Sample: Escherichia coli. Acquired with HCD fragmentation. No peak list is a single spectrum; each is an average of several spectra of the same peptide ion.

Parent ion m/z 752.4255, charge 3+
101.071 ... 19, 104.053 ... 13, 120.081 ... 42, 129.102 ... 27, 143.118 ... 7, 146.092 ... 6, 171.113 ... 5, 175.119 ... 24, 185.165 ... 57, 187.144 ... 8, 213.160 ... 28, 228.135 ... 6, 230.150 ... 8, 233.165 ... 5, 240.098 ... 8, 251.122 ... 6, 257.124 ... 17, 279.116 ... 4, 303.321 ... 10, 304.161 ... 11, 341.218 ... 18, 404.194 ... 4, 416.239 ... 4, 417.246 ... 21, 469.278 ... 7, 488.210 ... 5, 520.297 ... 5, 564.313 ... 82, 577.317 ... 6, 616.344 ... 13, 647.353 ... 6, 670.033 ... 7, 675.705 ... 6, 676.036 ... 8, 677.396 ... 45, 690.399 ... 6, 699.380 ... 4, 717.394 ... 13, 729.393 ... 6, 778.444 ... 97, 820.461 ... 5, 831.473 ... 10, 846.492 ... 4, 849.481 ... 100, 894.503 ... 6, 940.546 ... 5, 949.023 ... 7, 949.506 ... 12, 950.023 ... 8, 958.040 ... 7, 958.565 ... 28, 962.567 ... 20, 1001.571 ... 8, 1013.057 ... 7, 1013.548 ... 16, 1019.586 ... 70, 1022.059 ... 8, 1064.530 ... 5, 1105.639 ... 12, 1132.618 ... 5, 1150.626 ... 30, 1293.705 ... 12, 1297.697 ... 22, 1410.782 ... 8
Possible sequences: {"LVQQFTKIFMGLATIFLER": "99%"}
Modified residues: none | Calculated mass: 2254.2548 Da | Matched intensity: 88% | Residues the ladder does not order: L1-V2
Explained peaks: 175.119 [y1 +R], 304.161 [y2 +E], 417.246 [y3 +L], 564.313 [y4 +F], 677.396 [y5 +I], 778.444 [y6 +T], 849.481 [y7 +A], 962.567 [y8 +L], 1019.586 [y9 +G], 1150.626 [y10 +M], 1297.697 [y11 +F], 1410.782 [y12 +I], 820.461 [y14²⁺ +TK], 1022.059 [y17²⁺ +QQF], 213.160 [b2 +LV], 341.218 [b3 +Q], 469.278 [b4 +Q], 616.344 [b5 +F], 717.394 [b6 +T], 958.565 [b8 +KI], 1105.639 [b9 +F], 1293.705 [b11 +MG], 647.353 [b11²⁺], 831.473 [y7-H2O], 416.239 [y7-H2O²⁺], 1001.571 [y9-H2O], 1132.618 [y10-H2O], 949.023 [y16-H2O²⁺], 949.506 [y16-NH3²⁺], 1013.057 [y17-H2O²⁺], 1013.548 [y17-NH3²⁺], 699.380 [b6-H2O], 185.165 [a2], 143.118 [GL-CO internal], 171.113 [GL internal], 228.135 [VQ internal], 230.150 [TK internal], 251.122 [FM-CO internal], 257.124 [QQ internal], 279.116 [FM internal], 404.194 [QQF internal], 520.297 [KIFM internal], 101.071 [Imm-Q], 104.053 [Imm-M], 120.081 [Imm-F], 950.023 [y16-NH3²⁺ isotope]